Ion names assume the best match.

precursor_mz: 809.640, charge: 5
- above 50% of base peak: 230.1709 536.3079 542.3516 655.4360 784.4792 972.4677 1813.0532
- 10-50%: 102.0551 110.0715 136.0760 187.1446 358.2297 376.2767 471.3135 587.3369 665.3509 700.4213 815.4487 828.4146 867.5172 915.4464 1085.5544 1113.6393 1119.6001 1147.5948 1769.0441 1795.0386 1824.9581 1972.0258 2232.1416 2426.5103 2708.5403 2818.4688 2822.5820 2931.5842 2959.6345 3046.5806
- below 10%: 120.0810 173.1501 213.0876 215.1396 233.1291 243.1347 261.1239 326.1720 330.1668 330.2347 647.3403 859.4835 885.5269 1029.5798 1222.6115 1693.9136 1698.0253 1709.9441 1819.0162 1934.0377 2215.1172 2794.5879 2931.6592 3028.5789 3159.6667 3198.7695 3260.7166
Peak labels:
376.2767	y1 +K[+229.1629]
536.3079	y2 +C[+57.0215]
665.3509	y3 +E
828.4146	y4 +Y
915.4464	y5 +S
972.4677	y6 +G
1085.5544	y7 +L
1222.6115	y8 +H
1693.9136	y10 +K[+229.1629]N
1824.9581	y11 +M
1972.0258	y12 +F
2232.1416	y14 +PY
2818.4688	y17 +NK[+229.1629]D
3046.5806	y19 +DI
3159.6667	y20 +I
3260.7166	y21 +T
358.2297	b1 +[+229.1629]-Q
471.3135	b2 +L
542.3516	b3 +A
655.4360	b4 +L
784.4792	b5 +E
885.5269	b6 +T
1113.6393	b8 +ID
1698.0253	b11 +INK[+229.1629]
1813.0532	b12 +D
2708.5403	b17
2822.5820	b18 +N
2959.6345	b19 +H
647.3403	y3-H2O
2215.1172	y14-NH3
3028.5789	y19-H2O
867.5172	b6-H2O
1795.0386	b12-H2O
3198.7695	b22-H2O
330.2347	a1
2794.5879	a18
2931.6592	a19
187.1446	int. TI-CO
213.0876	int. DP
215.1396	int. TI
233.1291	int. PY-CO
243.1347	int. LE
261.1239	int. PY
330.1668	int. TID
587.3369	int. NK[+229.1629]D
700.4213	int. DINK[+229.1629]
102.0551	E immonium
110.0715	H immonium
120.0810	F immonium
136.0760	Y immonium
230.1709	tag ion
Putative peptide: [+229.1629]-QLALETIDINK[+229.1629]DPYFMK[+229.1629]NHLGSYEC[+57.0215]K[+229.1629]
Reliability: near certain, 99%
Alternative assignments: none close
Elemental formula: C171[13C]16H295N39[15N]4O51S2; Calculated monoisotopic mass: 4043.1672 Da; Intensity explained: 89%; Protein match: Splicing factor 3A subunit 2 (SF3A2, Q15428); Residues: 32-57; Observed mass: 4043.164 Da; Stretches of unproven order: N10-K11, P13-Y14

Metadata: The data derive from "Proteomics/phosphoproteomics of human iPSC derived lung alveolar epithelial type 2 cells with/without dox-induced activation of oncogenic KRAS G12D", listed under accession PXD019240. Taxon: Homo sapiens. Sample details: strain: iPSC line with NKX2-1 GFP and SFTPC tdTomato reporters; material: iPSC-derived alveolar epithelial type 2 cells; genotype: doxycycline-inducible KRAS G12D in AAVS1; extract: whole proteome; tmt mix: doxycycline vs vehicle. The protease used was trypsin. The instrument was Q Exactive HF-X. Fragments with a clear isotope pattern were recalculated as singly charged ions.